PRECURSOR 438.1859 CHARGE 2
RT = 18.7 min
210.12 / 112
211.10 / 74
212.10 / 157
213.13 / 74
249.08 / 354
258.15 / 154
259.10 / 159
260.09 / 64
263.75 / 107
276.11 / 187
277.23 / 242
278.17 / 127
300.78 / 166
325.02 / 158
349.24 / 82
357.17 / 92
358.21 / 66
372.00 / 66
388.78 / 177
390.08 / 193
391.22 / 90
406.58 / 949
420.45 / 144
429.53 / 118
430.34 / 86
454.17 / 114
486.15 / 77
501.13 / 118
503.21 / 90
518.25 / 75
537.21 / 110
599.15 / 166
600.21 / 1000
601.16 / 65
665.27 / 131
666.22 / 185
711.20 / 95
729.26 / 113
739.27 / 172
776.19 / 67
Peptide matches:
* M(ox)ESYAMK: 0.95
Modifications: oxidation on M1; Monoisotopic mass: 874.3565 Da; Share of listed intensity explained: 18%; Bonds covered: 3 of 6; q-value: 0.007; Protein match: Phage shock protein A homolog (ydjF, P54617); Taxon: Bacillus subtilis; Residues the ladder does not order: M1-E2, S3-Y4, A5-M6
Ions assigned:
210.12 / 112 = none
211.10 / 74 = none
212.10 / 157 = none
213.13 / 74 = none
249.08 / 354 = a2
258.15 / 154 = none
259.10 / 159 = b2-H2O
260.09 / 64 = none
263.75 / 107 = none
276.11 / 187 = none
277.23 / 242 = b2
278.17 / 127 = none
300.78 / 166 = none
325.02 / 158 = none
349.24 / 82 = y3
357.17 / 92 = none
358.21 / 66 = none
372.00 / 66 = none
388.78 / 177 = none
390.08 / 193 = none
391.22 / 90 = none
406.58 / 949 = none
420.45 / 144 = none
429.53 / 118 = none
430.34 / 86 = none
454.17 / 114 = none
486.15 / 77 = none
501.13 / 118 = none
503.21 / 90 = none
518.25 / 75 = none
537.21 / 110 = none
599.15 / 166 = y5
600.21 / 1000 = none
601.16 / 65 = none
665.27 / 131 = none
666.22 / 185 = none
711.20 / 95 = b6-H2O or y6-NH3
729.26 / 113 = b6
739.27 / 172 = none
776.19 / 67 = none

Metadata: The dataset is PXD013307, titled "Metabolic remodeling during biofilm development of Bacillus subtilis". Taxon: Bacillus subtilis subsp. subtilis NCIB 3610 = ATCC 6051 = DSM 10. Conditions of this sample: strain: NCIB 3610; material: pellicle biofilm cells; time: 28 h. Digestion protease: trypsin. Dissociation method: HCD. Fragments were measured at unit resolution, so match them within 0.5 m/z.